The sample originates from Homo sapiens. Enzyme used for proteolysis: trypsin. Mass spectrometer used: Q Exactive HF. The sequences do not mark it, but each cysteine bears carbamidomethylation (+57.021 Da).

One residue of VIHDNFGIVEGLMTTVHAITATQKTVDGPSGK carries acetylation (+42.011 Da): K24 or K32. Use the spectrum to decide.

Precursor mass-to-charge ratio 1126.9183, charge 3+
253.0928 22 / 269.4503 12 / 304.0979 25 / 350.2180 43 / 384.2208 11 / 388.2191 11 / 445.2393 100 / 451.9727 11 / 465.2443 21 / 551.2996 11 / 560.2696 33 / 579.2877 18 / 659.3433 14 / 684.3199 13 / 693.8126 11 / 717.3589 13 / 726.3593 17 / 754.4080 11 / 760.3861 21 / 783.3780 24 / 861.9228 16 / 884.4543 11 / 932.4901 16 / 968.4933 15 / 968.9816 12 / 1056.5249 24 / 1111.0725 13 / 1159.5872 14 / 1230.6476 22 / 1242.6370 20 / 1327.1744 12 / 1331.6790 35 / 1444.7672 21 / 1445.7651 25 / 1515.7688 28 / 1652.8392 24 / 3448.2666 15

The fragment evidence, y5 at 445.2393, y6 at 560.2696 and y8 at 760.3861, agrees with K24 but not with K32. The answer is K24, corresponding to VIHDNFGIVEGLMTTVHAITATQK(+42.01)TVDGPSGK.

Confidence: confident, 99%
Marked peaks:
y5	445.24
b3	350.22
y13	1331.68
y6	560.27
y14 isotope	1445.77
b7	783.38
y16	1652.84
internal-HD	253.09
y12	1230.65
y14	1444.77
y8	760.39
b4	465.24
b5	579.29
b6	726.36
b17 2+	932.49
y19-H2O 2+	968.49
y11	1159.59
y7	659.34
y26 2+	1327.17
y4	388.22